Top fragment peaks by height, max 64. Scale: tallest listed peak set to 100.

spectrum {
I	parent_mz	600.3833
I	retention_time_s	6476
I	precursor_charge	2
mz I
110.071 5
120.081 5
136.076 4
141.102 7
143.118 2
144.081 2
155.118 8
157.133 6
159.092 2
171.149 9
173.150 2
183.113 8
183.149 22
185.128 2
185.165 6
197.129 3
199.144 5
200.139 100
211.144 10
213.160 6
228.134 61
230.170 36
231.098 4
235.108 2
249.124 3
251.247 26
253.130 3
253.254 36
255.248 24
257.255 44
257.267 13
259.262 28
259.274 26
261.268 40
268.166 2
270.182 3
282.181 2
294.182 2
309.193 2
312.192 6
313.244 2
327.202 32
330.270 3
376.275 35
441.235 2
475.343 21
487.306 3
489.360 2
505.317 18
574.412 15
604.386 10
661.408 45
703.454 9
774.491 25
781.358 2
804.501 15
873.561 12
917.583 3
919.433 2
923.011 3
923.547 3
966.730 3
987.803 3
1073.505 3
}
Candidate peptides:
#1 NIVVLGVEK(+229.16) [0.99]
Chemical formula: C52[13C]4H99N12[15N]O15
Calculated mass: 1198.7488 Da
Precursor error: +2.7 ppm
Share of listed intensity explained: 48%
Bonds covered: 7 of 8
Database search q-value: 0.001
Order taken from the database: N1-I2
Ions assigned:
- a2, 200.139
- b2, 228.134
- y4, 661.408
- tag ion, 230.170
- y1, 376.275
- b3, 327.202
- y5, 774.491
- y2, 505.317
- y6, 873.561
- y3, 604.386
- int VV-CO, 171.149
- int IV-CO, 185.165
- int IV, 213.160
- int VV, 199.144
- int VLG, 270.182
- y2-H2O, 487.306
- b3-H2O, 309.193

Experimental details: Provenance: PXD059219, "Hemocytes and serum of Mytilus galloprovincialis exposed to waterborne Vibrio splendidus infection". The biological source of the sample is Mytilus galloprovincialis. Recorded for this sample: run type: fraction series; material: hemocytes; tmt mix: 5 control and 5 Vibrio splendidus infected pools; fraction: high pH fraction 4. The proteins underwent trypsin digestion. The instrument in this experiment was LTQ Orbitrap Elite.